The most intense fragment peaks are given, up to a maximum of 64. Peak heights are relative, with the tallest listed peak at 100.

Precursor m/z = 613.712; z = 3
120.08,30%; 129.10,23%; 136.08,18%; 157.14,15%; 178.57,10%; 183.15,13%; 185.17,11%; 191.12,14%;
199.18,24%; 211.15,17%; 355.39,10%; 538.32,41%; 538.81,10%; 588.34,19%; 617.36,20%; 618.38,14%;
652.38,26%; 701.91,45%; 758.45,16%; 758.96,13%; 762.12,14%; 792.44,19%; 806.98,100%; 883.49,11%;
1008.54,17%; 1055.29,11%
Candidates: {"LLPLVQVVPAGITEIVR and a sodium ion in place of a proton (+21.982 Da), position not fixed by the fragments": "uncertain, 40%"}
Precursor neutral mass: 1838.114 Da
Peak identities:
mz,ion
183.15,internal LP-28
199.18,a2
211.15,internal LP
538.32,y15^3+
538.81,y10^2+
588.34,y11^2+
652.38,y12^2+
701.91,y13^2+
758.45,y14^2+
806.98,y15^2+

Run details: The sample was prepared from Acididesulfobacillus acetoxydans. Digestion enzyme: trypsin. How were the spectra acquired? On Orbitrap Exploris 480, using HCD.